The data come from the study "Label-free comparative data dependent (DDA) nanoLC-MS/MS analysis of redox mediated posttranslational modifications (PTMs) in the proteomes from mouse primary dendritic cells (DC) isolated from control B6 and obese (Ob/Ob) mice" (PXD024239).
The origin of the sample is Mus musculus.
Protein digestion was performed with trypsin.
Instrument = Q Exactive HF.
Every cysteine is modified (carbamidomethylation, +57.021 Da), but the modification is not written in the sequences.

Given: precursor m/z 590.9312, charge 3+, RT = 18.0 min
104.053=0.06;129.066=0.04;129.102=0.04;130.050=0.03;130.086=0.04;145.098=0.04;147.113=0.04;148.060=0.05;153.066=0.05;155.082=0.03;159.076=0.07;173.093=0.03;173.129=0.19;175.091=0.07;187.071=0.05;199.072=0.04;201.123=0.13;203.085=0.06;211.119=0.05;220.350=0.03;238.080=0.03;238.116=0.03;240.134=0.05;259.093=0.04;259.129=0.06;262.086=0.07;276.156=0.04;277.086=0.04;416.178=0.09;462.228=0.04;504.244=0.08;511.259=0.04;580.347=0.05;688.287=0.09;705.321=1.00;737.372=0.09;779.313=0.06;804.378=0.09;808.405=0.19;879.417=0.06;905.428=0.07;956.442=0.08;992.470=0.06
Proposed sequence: LSSEM(+15.99)NTSTVNSAREE
Confidence in the match: highly likely, 90%
Next best: none close
Modified residues: oxidation on M5 | Mass error: -1.1 ppm | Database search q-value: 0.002 | Species: Mus musculus | Measured neutral mass: 1769.772 Da | Residues whose order the peaks leave open: L1-S2, S3-T7, N11-S12, A13-E15
Assigned peaks:
mz,ion
148.060,y1
504.244,y4
705.321,y6
804.378,y7
905.428,y8
992.470,y9
201.123,b2
779.313,b7
130.050,y1-H2O
259.093,y2-H2O
416.178,y3-NH3
688.287,y6-NH3
173.129,a2
159.076,int. SA
262.086,int. M(+15.99)N
277.086,int. EM(+15.99)
104.053,imm M